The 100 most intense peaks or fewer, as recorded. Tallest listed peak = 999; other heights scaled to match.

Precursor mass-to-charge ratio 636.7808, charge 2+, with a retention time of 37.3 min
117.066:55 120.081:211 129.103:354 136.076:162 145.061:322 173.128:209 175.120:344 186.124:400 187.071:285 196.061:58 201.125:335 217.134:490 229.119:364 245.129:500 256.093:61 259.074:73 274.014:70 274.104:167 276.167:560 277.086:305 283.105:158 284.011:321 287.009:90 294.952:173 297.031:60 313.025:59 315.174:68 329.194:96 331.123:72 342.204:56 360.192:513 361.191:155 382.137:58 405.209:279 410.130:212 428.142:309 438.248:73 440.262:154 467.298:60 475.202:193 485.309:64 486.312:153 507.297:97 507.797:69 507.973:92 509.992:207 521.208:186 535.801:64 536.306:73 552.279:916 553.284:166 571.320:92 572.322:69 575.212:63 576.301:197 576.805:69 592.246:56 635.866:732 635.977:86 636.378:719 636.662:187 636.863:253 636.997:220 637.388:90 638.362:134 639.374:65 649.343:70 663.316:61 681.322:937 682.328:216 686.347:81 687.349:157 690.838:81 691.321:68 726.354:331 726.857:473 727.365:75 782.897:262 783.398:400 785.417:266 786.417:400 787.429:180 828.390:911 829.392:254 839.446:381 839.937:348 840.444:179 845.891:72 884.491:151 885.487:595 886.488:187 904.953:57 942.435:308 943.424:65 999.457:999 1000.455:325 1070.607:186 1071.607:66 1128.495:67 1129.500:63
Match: SGEGNFEFETR (confidence 99%)
Modified residues: none
Calculated mass: 1271.5418 Da
Backbone bonds with an ion: 9 of 10
Protein's organism: Homo sapiens
Precursor neutral mass: 1271.547 Da
Order taken from the database: S1-G2
Peak assignments:
999.457,y8
681.322,y5
552.279,y4
828.390,y6
276.167,y2
175.120,y1
1000.455,y8 iso1
145.061,b2
428.142,b5-NH3
942.435,y7
405.209,y3
829.392,y6 iso1
682.328,y5 iso1
120.081,imm F
274.104,b3
553.284,y4 iso1
331.123,b4
1128.495,y9
575.212,b6-NH3
1129.500,y9 iso1
256.093,b3-H2O
663.316,y5-H2O
117.066,a2

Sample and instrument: Species sampled: Homo sapiens. Spectra were acquired by HCD fragmentation.